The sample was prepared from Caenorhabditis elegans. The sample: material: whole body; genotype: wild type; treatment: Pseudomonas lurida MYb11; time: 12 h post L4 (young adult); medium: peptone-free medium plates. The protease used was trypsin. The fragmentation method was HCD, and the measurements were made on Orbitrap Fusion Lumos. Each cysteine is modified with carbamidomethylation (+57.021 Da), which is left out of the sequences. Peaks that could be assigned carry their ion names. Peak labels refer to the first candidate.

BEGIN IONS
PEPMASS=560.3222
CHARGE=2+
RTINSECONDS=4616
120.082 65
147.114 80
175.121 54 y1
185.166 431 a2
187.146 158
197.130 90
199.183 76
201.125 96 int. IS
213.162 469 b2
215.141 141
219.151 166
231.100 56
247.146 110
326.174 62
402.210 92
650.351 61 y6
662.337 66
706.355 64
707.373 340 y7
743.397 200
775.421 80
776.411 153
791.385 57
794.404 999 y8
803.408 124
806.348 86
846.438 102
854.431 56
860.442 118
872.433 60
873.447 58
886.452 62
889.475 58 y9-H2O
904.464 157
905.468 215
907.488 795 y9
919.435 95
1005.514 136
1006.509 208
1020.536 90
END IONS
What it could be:
* VLISGTSSLSR [0.99]
Calculated monoisotopic mass: 1118.6295 Da | Error: +0.3 ppm | Source protein: Microtubule-associated protein homolog maph-1.1 (maph-1.1, P91859) | Residues: 189-199 | Taxon: Caenorhabditis elegans | Precursor neutral mass: 1118.630 Da | Residues the ladder does not order: V1-L2, T6-S10
Probable second peptide in the scan: ITELEESIGK (2+, m/z 559.80): 147.114 y1, 215.141 b2, 662.337 y6, 775.421 y7, 904.464 y8, 1005.514 y9